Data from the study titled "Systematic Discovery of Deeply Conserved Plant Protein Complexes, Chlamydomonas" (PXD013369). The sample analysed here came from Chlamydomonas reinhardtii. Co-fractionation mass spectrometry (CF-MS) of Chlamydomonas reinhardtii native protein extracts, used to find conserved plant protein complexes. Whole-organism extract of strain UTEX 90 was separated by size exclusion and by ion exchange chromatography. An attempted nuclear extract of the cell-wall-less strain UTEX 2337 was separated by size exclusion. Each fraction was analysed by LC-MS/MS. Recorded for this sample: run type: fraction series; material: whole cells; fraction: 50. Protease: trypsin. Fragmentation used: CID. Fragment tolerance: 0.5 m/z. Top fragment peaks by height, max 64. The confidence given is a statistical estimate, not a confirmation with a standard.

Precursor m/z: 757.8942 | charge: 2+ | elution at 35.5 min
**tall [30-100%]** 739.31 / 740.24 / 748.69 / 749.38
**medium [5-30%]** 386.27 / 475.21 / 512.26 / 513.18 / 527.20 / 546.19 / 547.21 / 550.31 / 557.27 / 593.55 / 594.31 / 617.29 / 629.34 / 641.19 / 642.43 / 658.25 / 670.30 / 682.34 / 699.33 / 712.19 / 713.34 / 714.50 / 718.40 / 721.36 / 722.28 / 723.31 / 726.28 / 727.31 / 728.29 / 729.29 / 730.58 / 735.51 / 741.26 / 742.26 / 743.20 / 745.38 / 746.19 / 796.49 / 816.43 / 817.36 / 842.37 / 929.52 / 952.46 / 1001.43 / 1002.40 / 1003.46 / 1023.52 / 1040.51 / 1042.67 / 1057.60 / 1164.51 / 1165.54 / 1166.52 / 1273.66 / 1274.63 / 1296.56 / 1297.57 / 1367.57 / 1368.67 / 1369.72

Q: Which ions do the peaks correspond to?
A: 386.27 (y3-H2O); 475.21 (y4); 546.19 (y5); 617.29 (y6); 682.34 (b6-NH3); 699.33 (b6); 745.38 (y7); 746.19 (y7 isotope); 748.69 (precursor-H2O^2); 816.43 (y8); 817.36 (y8 isotope); 929.52 (y9); 952.46 (b9-NH3); 1023.52 (b10-NH3); 1040.51 (b10); 1057.60 (y10); 1273.66 (y12); 1274.63 (y12 isotope)

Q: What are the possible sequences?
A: {"QLSEQLAQAAAEQK": 0.99}

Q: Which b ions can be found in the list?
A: b6 and b10.

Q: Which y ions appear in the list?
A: y4, y5, y6, y7, y8, y9, y10 and y12.

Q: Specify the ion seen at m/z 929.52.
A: Assignment for m/z 929.52: y9, i.e. the last 9 residues (LAQAAAEQK), charge 1+.